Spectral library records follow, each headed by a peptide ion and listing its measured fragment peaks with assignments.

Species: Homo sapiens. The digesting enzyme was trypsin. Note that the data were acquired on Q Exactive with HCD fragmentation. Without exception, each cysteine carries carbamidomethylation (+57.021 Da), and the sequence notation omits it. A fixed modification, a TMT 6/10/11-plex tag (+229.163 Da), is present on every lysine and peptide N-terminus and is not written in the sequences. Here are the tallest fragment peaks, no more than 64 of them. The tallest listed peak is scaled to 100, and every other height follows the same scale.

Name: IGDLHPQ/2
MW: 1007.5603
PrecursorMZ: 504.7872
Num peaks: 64
101.071 3 imm Q
102.055 3
110.071 81 imm H
112.087 3
115.087 4
116.071 4
120.081 16
136.075 2
147.076 61 y1
158.092 6
166.061 2
167.055 1
173.150 2
175.119 17
176.160 2
186.153 2
187.144 2
188.159 3
190.097 3
198.123 1
223.155 2 internal LH-CO
226.118 1 y2-H2O
227.102 13 y2-NH3
229.118 3 internal DL
229.166 1
230.170 33 whole tag
234.123 1
235.118 2 internal HP
244.129 90 y2
248.180 1
251.150 5 internal LH
273.211 1
305.160 4
310.161 2
315.259 6 a1
330.233 2
343.254 7 b1
345.165 2
345.196 4
358.228 7
369.228 2
376.275 9
383.224 2 b5^2
400.275 5 b2
417.300 2
421.255 3
443.316 4
457.296 4
473.327 2
482.255 3
491.302 2
514.298 4
515.302 100 b3
558.343 2
586.339 12
600.390 6 a4
628.385 26 b4
649.365 1
685.408 2
694.321 3
737.448 11 a5
765.445 4 b5
849.458 3
850.462 4
Conf.: 95%

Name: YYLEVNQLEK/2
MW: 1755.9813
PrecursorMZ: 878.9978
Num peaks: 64
101.071 3 imm Q
102.055 2 imm E
110.071 17
115.087 2
120.081 9
136.076 10 imm Y
138.055 10
143.081 2
155.081 4
155.126 2
158.092 2
158.136 2
159.091 2
168.065 3
171.076 5
173.149 6
175.119 6
175.156 3
176.159 6
186.153 5
188.159 7
204.086 3
226.119 2
229.166 4
230.170 100 whole tag
243.108 4 internal NQ
248.180 7
249.159 3 internal YL-CO
268.128 2
277.154 2 internal YL
287.191 2
315.259 2
325.151 2
329.238 2
342.177 2 internal VNQ
365.238 15 a1
376.275 31 y1
393.233 31 b1
400.275 2
447.314 2
487.307 2 y2-H2O
505.318 13 y2
528.301 8 a2
556.296 23 b2
618.402 7 y3
641.386 3 a3
669.380 11 b3
729.435 2 y4-NH3
746.460 4 y4
770.426 3 a4
798.422 22 b4
843.474 2 y5-NH3
860.503 8 y5
869.492 2 a5
897.489 7 b5
959.573 5 y6
1011.532 4 b6
1088.612 3 y7
1139.592 4 b7
1201.701 2 y8
1364.766 3 y9
1599.862 4
1601.873 3
1602.874 3
Conf.: 99%

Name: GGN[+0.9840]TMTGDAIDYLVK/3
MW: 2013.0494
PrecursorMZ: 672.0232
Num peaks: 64
102.055 3
104.053 13 imm M
110.072 6
119.049 5
120.081 13
136.076 75 imm Y
157.133 8 internal AI-CO
159.076 9 internal TG
173.056 3 internal GN[+0.9840]
173.149 2
175.119 4
185.128 5 internal AI
185.165 2
187.071 3 internal DA
201.123 3 internal ID-CO
229.118 6 internal ID
230.170 36 whole tag
233.095 3 internal TM
244.093 4 internal GDA
248.180 3
249.160 7 internal YL-CO
251.102 13 internal DY-CO
274.103 29 internal GN[+0.9840]T
277.154 3 internal YL
279.097 8 internal DY
300.155 5 internal DAI
311.171 3
331.254 3
344.213 4 b2
345.140 5 internal TGDA
361.240 2
362.223 5
373.688 3
375.272 4
376.275 100 y1
387.255 2
387.686 9
392.180 4 internal IDY
396.691 11
405.143 4 internal GN[+0.9840]TM
416.196 6
459.240 54 b3
473.710 14
474.341 4
475.344 91 y2
482.715 4
509.229 3
516.261 2
518.235 3
527.375 3
542.277 7 b4-H2O
560.287 28 b4
588.428 31 y3
663.332 5 a5
690.437 2
691.327 39 b5
751.490 14 y4
774.363 4 b6-H2O
792.375 7 b6
849.397 4 b7
866.517 16 y5
964.423 30 b8
1035.461 18 b9
1263.572 7 b11
Conf.: 99%